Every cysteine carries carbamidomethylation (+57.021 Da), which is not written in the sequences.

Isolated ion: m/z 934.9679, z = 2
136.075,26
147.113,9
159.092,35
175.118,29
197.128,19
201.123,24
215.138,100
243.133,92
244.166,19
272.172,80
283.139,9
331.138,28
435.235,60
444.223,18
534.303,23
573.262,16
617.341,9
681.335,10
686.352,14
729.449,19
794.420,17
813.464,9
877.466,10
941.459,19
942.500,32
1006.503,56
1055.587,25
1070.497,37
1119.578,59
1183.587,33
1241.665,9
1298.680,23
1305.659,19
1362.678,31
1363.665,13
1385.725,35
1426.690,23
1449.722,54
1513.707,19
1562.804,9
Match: EIISGWLEM[Oxidation]LM[Oxidation]VYPR
Match probability: 99%
PTMs: oxidation on M9 and oxidation on M11
Molecular formula: C85H133N19O24S2
Precursor error: +0.0 ppm
Bonds covered: 12 of 14
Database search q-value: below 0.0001
Fragment assignments: 136.075 (Imm-Y), 159.092 (Imm-W), 175.118 (y1), 201.123 (int. IS), 215.138 (a2), 243.133 (b2), 272.172 (y2), 331.138 (int. SGW), 435.235 (y3), 444.223 (int. ISGW), 534.303 (y4), 617.341 (y5-64), 681.335 (y5), 686.352 (b6), 794.420 (y6), 941.459 (y7), 1006.503 (y8-64), 1070.497 (y8), 1183.587 (y9), 1305.659 (y10-64), 1362.678 (y11-64), 1426.690 (y11), 1449.722 (y12-64), 1513.707 (y12), 1562.804 (y13-64)

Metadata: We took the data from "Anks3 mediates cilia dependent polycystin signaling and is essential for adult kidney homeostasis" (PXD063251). The sample under study is from Mus musculus. Digestion was done with trypsin. Source instrument: Q Exactive Plus.